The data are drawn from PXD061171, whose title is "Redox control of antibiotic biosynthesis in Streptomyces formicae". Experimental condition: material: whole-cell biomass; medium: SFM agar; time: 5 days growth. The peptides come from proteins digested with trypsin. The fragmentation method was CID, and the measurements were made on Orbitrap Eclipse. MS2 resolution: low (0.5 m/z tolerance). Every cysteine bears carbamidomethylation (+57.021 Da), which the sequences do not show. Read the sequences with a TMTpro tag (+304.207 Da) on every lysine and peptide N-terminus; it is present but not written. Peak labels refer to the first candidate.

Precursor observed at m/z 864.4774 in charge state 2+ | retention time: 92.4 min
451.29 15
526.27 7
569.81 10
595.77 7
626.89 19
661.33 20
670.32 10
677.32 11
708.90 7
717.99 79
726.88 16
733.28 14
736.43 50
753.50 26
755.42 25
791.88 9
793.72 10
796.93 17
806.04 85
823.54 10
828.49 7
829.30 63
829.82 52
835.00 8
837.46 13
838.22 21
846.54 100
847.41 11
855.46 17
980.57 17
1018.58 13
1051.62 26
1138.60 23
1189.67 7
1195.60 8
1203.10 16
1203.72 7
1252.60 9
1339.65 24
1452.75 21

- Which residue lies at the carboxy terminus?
  Valine (V)

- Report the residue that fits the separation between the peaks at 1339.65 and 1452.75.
  A difference of 113.10 is observed; it matches leucine or isoleucine (L/I), residue mass 113.08.

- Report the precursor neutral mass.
  The calculation (m/z − 1.00728) × 2 returns 1726.940 Da.

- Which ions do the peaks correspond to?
  677.32 -> y8 | 1189.67 -> y13 | 753.50 -> b4 | 980.57 -> b6 | 1051.62 -> b7 | 1138.60 -> b8 | 1195.60 -> b9 | 1252.60 -> b10 | 1339.65 -> b11 | 1452.75 -> b12 | 855.46 -> p-18(2+)

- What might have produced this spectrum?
  SFTLLNASGGSLGTV
Probability correct: 0.99

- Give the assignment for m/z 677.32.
  Peak at m/z 677.32, assigned y8: the last 8 residues (SGGSLGTV), charge 1+.

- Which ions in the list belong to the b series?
  b4, b6, b7, b8, b9, b10, b11 and b12.

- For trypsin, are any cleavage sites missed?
  Missed cleavages: none.

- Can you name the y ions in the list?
  y8 and y13.